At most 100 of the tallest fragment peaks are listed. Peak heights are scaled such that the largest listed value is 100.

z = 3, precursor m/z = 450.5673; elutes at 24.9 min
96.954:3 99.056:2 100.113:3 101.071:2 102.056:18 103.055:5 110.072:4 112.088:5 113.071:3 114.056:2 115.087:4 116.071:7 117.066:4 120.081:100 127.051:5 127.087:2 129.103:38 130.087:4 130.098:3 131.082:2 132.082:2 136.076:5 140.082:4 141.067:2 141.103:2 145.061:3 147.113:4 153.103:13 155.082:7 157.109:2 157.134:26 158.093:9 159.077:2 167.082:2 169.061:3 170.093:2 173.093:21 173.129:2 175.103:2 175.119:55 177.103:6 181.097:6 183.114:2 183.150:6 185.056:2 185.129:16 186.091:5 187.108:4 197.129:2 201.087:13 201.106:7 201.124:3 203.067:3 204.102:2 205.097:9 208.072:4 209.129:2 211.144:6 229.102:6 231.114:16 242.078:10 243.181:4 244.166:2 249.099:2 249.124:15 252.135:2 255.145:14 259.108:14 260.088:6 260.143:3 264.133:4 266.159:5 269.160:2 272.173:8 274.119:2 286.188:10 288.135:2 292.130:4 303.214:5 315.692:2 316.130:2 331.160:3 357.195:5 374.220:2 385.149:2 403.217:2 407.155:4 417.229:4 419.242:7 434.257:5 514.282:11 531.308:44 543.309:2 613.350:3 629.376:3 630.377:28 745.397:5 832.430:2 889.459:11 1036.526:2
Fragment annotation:
immonium E: 102.056
immonium R-NH3: 112.088
int(GS-CO): 117.066
immonium F: 120.081
int(GS-H2O): 127.051
int(GS): 145.061
y1-H2O: 157.109
a2: 157.134
y1-NH3: 158.093
int(AE-CO): 173.093
y1: 175.119
int(FG-CO): 177.103
int(SD-H2O): 185.056
b2: 185.129
int(VP): 197.129
int(AE): 201.087
int(PM-CO): 201.106
int(SD): 203.067
int(FG): 205.097
int(PM): 229.102
int(GSD-H2O): 242.078
int(GSD): 260.088
int(MK): 260.143
y4 2+: 266.159
int(FGS-H2O): 274.119
y2-NH3: 286.188
int(FGS): 292.130
y2: 303.214
y5 2+: 315.692
int(PMK): 357.195
int(FGSD): 407.155
y3-NH3: 417.229
y3: 434.257
y4-NH3: 514.282
y4: 531.308
y5-NH3: 613.350
y5: 630.377
y6: 745.397
y7: 832.430
y8: 889.459
y9: 1036.526
What it could be:
- IAEFGSDVPMKR	confident
Modifications: none; Matched intensity: 64%; Measured neutral mass: 1348.680 Da; Residues the ladder does not order: I1-A2

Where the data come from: Cleaved with trypsin. Precursor fragmentation: HCD.